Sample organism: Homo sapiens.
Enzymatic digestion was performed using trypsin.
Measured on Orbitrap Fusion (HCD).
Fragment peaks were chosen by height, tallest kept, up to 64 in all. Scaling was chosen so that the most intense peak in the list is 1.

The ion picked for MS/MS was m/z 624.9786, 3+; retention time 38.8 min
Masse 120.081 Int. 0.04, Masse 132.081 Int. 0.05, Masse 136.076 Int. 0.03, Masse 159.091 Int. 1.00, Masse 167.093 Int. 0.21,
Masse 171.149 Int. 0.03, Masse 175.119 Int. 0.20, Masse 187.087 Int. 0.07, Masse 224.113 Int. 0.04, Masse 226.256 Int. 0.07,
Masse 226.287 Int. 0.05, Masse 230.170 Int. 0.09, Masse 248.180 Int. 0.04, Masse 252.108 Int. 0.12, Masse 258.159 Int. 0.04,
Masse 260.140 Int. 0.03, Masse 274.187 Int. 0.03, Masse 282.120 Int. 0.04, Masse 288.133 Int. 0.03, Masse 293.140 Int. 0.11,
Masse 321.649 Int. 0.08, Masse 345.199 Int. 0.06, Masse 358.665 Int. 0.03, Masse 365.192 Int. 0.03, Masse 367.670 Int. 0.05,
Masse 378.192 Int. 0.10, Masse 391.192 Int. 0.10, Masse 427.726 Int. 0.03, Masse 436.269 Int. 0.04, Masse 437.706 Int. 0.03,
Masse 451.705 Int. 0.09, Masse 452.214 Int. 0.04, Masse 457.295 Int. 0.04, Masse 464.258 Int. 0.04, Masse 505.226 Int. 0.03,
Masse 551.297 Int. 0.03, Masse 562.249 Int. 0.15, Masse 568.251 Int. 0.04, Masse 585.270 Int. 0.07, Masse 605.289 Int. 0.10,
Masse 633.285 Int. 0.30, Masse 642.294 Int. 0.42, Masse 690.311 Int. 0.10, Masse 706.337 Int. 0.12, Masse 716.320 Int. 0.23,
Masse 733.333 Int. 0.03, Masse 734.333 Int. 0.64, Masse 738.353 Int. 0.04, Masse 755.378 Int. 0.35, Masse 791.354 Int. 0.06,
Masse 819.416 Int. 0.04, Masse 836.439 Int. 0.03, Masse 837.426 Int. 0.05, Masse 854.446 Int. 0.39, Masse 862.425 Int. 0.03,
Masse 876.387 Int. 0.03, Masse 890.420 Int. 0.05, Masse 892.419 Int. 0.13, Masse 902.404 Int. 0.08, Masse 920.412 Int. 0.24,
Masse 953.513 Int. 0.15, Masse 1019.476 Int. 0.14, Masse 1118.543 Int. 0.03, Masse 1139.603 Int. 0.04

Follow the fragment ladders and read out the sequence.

Given a precursor m/z of 624.9786 and a charge of 3+, the neutral mass equals 1871.914 Da.

From a start of water plus a proton (19.018), the y ions read from the C-terminal end:
y1 175.119: +156.101 = R
y3 391.192: +216.073 = a gap (could be D + T, or E + S, in either order)
y4 585.270: +194.078 = H(+57.02)
y5 642.294: +57.024 = G
y6 755.378: +113.084 = L/I
y7 854.446: +99.068 = V
y8 953.513: +99.067 = V
y9 1139.603: +186.090 = W
From the last y ion to the intact peptide (MH+): 733.32 = an unassigned stretch

From the N-terminus, the b series, with one proton (1.007) as its origin:
b1 345.199: +344.192 = D with the terminal +229.16
b2 505.226: +160.027 = C(+57.02)
b3 562.249: +57.023 = G
b4 633.285: +71.036 = A
b5 734.333: +101.048 = T
b6 920.412: +186.079 = W
b7 1019.476: +99.064 = V
b8 1118.543: +99.067 = V

That gives (tmt)-DC(cam)GATWVVLGH(cam){216.073}R; these steps do not settle the rest. Leu and Ile weigh the same, so both are written L.

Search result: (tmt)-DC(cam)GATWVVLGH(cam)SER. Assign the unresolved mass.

216.073 Da is SE, whose residues add up to 216.075.
The peptide's calculated mass is 1871.915 Da.

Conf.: 90%
Fragment annotation: 159.091 (immonium W) | 175.119 (y1) | 224.113 (internal GH(cam)-28) | 230.170 (whole tag) | 252.108 (internal GH(cam)) | 260.140 (internal TW-28) | 282.120 (internal H(cam)S) | 288.133 (internal TW) | 293.140 (y4^2+) | 321.649 (y5^2+) | 345.199 (b1) | 365.192 (internal LGH(cam)) | 378.192 (y6^2+) | 391.192 (y3) | 427.726 (y7^2+) | 464.258 (internal VLGH(cam)) | 505.226 (b2) | 562.249 (b3) | 568.251 (y4-17) | 585.270 (y4) | 605.289 (a4) | 633.285 (b4) | 642.294 (y5) | 706.337 (a5) | 716.320 (b5-18) | 734.333 (b5) | 738.353 (y6-17) | 755.378 (y6) | 836.439 (y7-18) | 837.426 (y7-17) | 854.446 (y7) | 892.419 (a6) | 902.404 (b6-18) | 920.412 (b6) | 953.513 (y8) | 1019.476 (b7) | 1118.543 (b8) | 1139.603 (y9)